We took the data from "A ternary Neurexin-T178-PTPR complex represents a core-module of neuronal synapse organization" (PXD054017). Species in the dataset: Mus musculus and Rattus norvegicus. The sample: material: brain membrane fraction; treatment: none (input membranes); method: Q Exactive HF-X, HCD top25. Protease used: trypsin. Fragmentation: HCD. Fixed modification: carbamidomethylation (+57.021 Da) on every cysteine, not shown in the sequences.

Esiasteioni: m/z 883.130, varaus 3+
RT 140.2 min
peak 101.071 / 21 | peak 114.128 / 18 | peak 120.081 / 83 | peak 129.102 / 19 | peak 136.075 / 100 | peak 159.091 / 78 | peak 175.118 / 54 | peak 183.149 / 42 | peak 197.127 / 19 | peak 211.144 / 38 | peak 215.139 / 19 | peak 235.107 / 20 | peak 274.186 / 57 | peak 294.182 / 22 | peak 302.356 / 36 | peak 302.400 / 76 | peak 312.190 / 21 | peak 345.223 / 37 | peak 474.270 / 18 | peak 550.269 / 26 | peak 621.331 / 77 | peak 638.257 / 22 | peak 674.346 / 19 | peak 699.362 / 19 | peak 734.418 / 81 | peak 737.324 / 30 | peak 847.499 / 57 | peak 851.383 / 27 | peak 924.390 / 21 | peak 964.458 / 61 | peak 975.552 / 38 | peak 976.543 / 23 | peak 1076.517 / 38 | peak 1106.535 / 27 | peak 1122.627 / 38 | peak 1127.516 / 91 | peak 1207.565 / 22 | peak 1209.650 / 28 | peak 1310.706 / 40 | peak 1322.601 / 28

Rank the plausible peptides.
#1 WNEAHVNIYPITSFQLIFEGIR (very strong, 99%)

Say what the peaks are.
101.071: imm Q
120.081: imm F
136.075: imm Y
159.091: imm W
175.118: y1
183.149: PI-28 internal
197.127: IT-18 internal
211.144: PI internal
215.139: IT internal
235.107: SF internal
294.182: PIT-18 internal
312.190: PIT internal
345.223: y3
474.270: y4
621.331: y5
638.257: b5
674.346: PITSFQ internal
734.418: y6
737.324: b6
847.499: y7
851.383: b7
964.458: b8
975.552: y8
976.543: y8 13C
1122.627: y9
1127.516: b9
1207.565: b10-17
1209.650: y10
1310.706: y11

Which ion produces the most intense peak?
The identity of the m/z 136.075 peak is imm Y: the immonium ion of tyrosine.